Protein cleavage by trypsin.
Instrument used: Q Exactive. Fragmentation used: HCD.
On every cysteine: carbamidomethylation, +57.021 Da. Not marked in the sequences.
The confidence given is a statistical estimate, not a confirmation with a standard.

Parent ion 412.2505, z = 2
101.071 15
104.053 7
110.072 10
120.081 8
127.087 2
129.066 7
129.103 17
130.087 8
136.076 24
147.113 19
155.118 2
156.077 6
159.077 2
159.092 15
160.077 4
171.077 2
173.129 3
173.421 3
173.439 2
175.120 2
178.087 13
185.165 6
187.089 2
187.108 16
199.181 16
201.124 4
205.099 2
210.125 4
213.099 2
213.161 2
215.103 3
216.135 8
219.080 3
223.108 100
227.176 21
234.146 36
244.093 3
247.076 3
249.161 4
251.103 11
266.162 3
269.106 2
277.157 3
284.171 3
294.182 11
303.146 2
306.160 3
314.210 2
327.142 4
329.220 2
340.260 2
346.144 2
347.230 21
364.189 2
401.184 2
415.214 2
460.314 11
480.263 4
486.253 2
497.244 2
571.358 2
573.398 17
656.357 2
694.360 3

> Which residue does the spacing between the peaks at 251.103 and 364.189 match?
Observed difference: 113.086. Matching residue: leucine or isoleucine (L/I). Residue mass: 113.084.

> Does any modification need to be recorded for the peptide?
No, none to report.

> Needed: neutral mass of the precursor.
Neutral mass: 822.486 Da; formula: (m/z − 1.00728) × 2.

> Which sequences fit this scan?
SYLLLSK (confidence 0.98)

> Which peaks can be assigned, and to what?
y1 147.113 | y2 234.146 | y3 347.230 | y4 460.314 | y5 573.398 | b2 251.103 | b3 364.189 | y1-18 129.103 | y1-17 130.087 | y2-18 216.135 | y3-18 329.220 | a2 223.108 | internal LS-28 173.129 | internal LL-28 199.181 | internal LS 201.124 | internal LL 227.176 | internal YL-28 249.161 | internal YL 277.157 | internal LLS 314.210 | internal LLL 340.260 | imm(Y) 136.076